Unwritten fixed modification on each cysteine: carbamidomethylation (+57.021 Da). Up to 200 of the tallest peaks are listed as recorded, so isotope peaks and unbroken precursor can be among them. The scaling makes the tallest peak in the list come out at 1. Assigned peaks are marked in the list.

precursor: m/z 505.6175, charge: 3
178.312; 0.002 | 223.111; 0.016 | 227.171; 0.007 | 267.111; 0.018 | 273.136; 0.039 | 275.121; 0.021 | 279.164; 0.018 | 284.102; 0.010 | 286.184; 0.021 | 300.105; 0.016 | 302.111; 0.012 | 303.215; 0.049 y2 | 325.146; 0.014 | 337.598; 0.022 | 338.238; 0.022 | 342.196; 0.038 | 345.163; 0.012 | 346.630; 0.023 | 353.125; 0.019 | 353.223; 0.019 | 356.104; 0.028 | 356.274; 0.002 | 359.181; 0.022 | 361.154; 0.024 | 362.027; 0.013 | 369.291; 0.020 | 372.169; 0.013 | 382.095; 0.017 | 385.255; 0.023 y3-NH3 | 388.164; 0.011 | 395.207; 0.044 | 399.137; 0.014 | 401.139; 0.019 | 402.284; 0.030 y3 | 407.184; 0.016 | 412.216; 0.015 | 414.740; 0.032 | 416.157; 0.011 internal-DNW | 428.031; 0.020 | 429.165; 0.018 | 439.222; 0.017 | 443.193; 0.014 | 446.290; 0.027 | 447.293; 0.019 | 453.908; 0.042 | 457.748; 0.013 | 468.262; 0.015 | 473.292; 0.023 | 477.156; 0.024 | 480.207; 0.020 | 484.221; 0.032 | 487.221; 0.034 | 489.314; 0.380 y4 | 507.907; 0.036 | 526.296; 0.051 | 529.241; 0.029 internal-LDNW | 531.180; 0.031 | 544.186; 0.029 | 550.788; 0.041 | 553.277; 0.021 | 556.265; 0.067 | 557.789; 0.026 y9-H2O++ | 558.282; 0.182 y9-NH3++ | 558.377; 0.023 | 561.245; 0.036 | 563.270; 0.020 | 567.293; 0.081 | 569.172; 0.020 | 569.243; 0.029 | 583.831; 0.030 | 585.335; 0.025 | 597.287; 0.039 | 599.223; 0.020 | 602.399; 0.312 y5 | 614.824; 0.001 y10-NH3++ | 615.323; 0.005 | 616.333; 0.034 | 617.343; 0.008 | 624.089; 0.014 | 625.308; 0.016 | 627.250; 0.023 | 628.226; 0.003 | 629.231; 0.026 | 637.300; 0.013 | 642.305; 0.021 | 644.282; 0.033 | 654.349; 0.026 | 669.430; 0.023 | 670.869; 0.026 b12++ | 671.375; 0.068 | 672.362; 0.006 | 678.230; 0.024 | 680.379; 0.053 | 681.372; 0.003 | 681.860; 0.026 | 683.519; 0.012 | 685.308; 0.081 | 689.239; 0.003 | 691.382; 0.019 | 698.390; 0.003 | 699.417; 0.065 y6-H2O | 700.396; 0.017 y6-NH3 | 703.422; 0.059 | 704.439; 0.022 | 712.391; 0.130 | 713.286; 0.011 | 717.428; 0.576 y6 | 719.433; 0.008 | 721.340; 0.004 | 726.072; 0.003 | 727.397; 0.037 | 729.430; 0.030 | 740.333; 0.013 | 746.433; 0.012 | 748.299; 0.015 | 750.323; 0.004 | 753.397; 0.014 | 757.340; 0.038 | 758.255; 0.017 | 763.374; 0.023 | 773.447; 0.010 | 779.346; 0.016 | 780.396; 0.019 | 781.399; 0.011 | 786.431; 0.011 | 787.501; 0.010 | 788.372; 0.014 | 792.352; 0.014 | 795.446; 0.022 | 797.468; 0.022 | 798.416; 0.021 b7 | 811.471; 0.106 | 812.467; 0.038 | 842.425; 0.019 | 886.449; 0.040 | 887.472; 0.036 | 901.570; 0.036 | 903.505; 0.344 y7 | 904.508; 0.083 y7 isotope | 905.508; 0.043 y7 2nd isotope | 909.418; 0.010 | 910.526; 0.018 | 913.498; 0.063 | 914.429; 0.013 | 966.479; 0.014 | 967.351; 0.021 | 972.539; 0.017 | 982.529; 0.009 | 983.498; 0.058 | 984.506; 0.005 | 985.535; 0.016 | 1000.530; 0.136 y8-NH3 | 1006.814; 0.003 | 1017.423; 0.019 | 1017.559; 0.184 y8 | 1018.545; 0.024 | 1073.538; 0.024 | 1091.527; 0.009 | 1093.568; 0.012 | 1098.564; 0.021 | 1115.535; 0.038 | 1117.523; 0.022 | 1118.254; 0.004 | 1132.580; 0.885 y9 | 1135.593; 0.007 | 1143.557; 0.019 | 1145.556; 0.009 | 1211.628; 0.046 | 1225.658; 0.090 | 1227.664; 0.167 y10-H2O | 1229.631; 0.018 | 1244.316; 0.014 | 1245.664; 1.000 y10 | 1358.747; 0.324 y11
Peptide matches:
1. GVILDNWDLSVKR (prob. 99%)
Calculated monoisotopic mass: 1513.8253 Da
Matched intensity: 58%
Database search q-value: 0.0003
Source protein: Chemotaxis protein MotB (SAMN05444388_11065, A0A1M5SNU0)
Position in protein: 196-208
Organism: Flavobacterium johnsoniae
Precursor neutral mass: 1513.831 Da
Peptide ends: one end was not made by the enzyme
Residues whose order the peaks leave open: G1-V2

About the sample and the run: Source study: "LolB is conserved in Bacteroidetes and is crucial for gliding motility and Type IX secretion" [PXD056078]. Organism: Flavobacterium johnsoniae. Digestion protease: trypsin. The experiment used timsTOF Pro as its mass spectrometer.